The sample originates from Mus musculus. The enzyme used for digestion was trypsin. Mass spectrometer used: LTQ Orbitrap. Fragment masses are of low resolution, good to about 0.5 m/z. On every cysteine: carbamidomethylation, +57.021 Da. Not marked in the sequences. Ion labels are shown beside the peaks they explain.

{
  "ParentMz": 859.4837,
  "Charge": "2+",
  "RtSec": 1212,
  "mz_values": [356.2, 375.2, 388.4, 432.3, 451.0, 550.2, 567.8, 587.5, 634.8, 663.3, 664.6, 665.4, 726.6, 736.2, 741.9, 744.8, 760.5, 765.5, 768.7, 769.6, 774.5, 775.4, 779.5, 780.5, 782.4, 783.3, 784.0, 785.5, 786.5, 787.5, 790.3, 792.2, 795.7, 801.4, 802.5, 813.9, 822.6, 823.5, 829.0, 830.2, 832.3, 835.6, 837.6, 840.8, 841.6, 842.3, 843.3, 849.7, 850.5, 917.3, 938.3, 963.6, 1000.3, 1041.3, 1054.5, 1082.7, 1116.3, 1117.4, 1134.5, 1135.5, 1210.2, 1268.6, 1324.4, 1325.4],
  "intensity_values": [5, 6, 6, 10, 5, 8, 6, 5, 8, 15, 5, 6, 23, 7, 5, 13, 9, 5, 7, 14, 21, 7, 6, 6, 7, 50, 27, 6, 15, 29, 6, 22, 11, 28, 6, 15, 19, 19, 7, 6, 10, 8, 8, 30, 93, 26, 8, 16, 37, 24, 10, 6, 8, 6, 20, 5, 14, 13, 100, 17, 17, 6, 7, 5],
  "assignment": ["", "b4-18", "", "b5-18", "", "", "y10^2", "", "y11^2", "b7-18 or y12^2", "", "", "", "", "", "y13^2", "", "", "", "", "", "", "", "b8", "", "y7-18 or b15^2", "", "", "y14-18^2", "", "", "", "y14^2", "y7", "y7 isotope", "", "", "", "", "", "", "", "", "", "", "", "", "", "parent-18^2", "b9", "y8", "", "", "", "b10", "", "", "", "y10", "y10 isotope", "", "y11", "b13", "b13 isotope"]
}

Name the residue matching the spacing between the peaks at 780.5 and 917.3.
The gap amounts to 136.8; the matching residue is histidine (H) at residue mass 137.1.

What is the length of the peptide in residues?
Its length is 16 residues.

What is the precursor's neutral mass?
1716.953 Da, the result of (m/z minus 1.00728) times 2.

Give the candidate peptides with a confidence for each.
* GATYGK[Label:13C(6)]PVHHGVNQLK[Label:13C(6)], confident, 99%